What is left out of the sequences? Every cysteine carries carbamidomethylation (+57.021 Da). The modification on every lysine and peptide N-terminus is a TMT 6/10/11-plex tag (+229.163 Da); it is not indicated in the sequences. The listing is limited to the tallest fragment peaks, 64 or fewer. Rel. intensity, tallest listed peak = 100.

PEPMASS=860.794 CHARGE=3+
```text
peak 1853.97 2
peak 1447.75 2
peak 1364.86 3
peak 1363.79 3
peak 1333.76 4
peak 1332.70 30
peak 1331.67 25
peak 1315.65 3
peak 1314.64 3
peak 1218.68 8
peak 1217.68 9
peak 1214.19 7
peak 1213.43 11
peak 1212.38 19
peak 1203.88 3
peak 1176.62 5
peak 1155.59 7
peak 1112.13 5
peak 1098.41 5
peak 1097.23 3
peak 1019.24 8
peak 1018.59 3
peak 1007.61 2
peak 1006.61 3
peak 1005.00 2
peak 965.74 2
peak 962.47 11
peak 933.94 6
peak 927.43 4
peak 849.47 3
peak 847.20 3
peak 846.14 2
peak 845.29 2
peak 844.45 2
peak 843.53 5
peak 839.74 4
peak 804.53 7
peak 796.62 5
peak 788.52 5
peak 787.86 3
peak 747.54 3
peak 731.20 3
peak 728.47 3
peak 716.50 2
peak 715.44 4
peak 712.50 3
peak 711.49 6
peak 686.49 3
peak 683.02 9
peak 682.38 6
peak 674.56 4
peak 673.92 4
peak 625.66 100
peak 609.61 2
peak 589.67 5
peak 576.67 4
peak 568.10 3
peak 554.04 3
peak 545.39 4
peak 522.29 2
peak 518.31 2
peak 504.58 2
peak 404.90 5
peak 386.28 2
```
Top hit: GVWRPPLVDNPNYQGIWSPR
Posterior probability: 99%
Modified residues: only the fixed ones
Monoisotopic mass: 2579.3600 Da
Share of listed intensity explained: 51%
Cleavages seen: 13 of 19
From protein: Calmegin (CLGN, O14967)
Species: Homo sapiens
Precursor neutral mass: 2579.360 Da
Order not shown by the fragments: G1-V2, P5-V8, W17-P19
Fragment ions: [(545.39, "y4"), (715.44, "y6 +GI"), (843.53, "y7 +Q"), (1006.61, "y8 +Y"), (1217.68, "y10 +PN"), (609.61, "y10++"), (1331.67, "y11 +N"), (1005.00, "y17++"), (1098.41, "y18++ +W"), (386.28, "b2 +GV"), (728.47, "b4 +WR"), (568.10, "b8++"), (625.66, "b9++ +D"), (1363.79, "b10 +N"), (682.38, "b10++"), (731.20, "b11++ +P"), (962.47, "b15++"), (1203.88, "b19++"), (711.49, "b4-NH3"), (712.50, "b4-NH3 isotope"), (716.50, "y6 isotope"), (844.45, "y7 isotope"), (1218.68, "y10 isotope"), (1364.86, "b10 isotope")]

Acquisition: Sample from Homo sapiens. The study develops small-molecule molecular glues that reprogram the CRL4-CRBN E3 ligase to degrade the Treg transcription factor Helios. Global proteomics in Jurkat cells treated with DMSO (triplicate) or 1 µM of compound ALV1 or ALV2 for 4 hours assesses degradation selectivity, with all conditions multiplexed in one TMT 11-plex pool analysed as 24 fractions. Proteolysis: trypsin. Fragment spectra were generated by CID and measured on Orbitrap Fusion Lumos. MS2 resolution: low (0.5 m/z tolerance).